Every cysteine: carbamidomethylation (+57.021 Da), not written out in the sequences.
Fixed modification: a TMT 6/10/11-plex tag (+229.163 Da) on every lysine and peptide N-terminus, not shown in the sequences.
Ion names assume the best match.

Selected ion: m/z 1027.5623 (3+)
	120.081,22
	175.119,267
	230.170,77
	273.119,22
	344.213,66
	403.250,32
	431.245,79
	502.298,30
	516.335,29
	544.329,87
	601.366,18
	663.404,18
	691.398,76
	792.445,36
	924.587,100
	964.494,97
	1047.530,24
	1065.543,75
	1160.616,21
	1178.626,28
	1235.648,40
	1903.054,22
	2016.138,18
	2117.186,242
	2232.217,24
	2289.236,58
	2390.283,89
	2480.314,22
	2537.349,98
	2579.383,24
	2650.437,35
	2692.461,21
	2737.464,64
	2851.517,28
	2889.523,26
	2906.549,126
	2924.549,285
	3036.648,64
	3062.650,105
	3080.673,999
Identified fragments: F immonium at 120.08, y1 at 175.12, cleaved tag at 230.17, y2-NH3 at 273.12, b1 at 344.21, a2 at 403.25, b2 at 431.25, y4 at 502.30, a3 at 516.34, b3 at 544.33, y5 at 601.37, a4 at 663.40, b4 at 691.40, b5 at 792.45, y8 at 924.59, b7 at 964.49, b8-H2O at 1047.53, b8 at 1065.54, b9-H2O at 1160.62, b9 at 1178.63, b10 at 1235.65, y17 at 1903.05, y18 at 2016.14, y19 at 2117.19, y20 at 2232.22, y21 at 2289.24, y22 at 2390.28, b21 at 2480.31, y23 at 2537.35, b22 at 2579.38, y24 at 2650.44, b23 at 2692.46, y25 at 2737.46, b25-NH3 at 2889.52, b25 at 2906.55, prec at 3080.67
Peptide call: NSLFTGDTLGAGQFSFQRPLLVLVDR - very high, 99%
Theoretical neutral mass: 3079.6658 Da
Mass error: -0.2 ppm
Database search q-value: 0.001
Protein's organism: Homo sapiens
Measured neutral mass: 3079.665 Da

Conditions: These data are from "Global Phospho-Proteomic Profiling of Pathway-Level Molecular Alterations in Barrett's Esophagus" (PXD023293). The sample was obtained from Homo sapiens. Sample details: material: esophageal biopsy; multiplexed: Barrett's esophagus, paired adjacent normal and non-Barrett's control biopsies. Peptides were generated by digestion with trypsin. Source instrument: Q Exactive HF-X. Fragments with a clear isotope pattern were recalculated as singly charged ions.